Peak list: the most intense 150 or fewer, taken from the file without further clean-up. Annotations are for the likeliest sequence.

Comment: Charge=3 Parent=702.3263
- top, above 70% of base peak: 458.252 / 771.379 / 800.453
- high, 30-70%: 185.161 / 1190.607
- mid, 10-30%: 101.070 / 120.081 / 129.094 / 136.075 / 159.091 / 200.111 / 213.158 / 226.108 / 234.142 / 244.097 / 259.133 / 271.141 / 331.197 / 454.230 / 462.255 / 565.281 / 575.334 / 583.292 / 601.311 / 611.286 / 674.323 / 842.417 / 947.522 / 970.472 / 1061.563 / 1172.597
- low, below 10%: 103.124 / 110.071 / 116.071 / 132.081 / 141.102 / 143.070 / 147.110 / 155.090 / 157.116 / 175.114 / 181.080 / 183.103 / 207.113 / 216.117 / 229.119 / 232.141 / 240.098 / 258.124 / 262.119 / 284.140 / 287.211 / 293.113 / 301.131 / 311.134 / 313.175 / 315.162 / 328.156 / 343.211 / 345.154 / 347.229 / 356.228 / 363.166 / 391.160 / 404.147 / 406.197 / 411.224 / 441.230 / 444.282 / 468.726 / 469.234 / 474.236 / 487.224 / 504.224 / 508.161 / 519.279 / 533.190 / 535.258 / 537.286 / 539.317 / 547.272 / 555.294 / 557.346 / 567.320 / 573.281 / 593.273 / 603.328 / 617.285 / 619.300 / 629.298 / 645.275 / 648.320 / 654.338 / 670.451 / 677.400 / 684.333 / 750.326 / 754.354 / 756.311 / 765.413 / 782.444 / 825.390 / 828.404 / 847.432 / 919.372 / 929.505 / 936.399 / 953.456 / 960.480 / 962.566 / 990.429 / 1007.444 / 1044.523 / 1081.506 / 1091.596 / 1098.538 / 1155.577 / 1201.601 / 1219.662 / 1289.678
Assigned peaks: imm. Q 101.07, imm. Y 136.08, imm. W 159.09, b2+ 258.12, b3+ 345.15, internal-QYA 363.17, y3-NH3+ 441.23, y3+ 458.25, y4+ 573.28, a5+ 617.29, b5+ 645.28, y5+ 674.32, y6-NH3+ 754.35, b6-NH3+ 756.31, y6+ 771.38, y7-NH3+ 825.39, y7+ 842.42, b7-NH3+ 919.37, b7+ 936.40, y8-NH3+ 953.46, y8+ 970.47, b8-NH3+ 990.43, b8+ 1007.44, y9-NH3+ 1081.51, y9+ 1098.54
Candidates, best first:
1. WASNWQYAQQAPTDPWR - 0.99
Modifications: none | Chemical formula: C97H129N27O27 | Error: +0.9 ppm | Cleavages seen: 11 of 16 | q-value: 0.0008 | Measured neutral mass: 2103.957 Da | Stretches of unproven order: W1-A2, N4-W5, Q6-Y7, P15-R17

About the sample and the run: Protease for the digest: trypsin.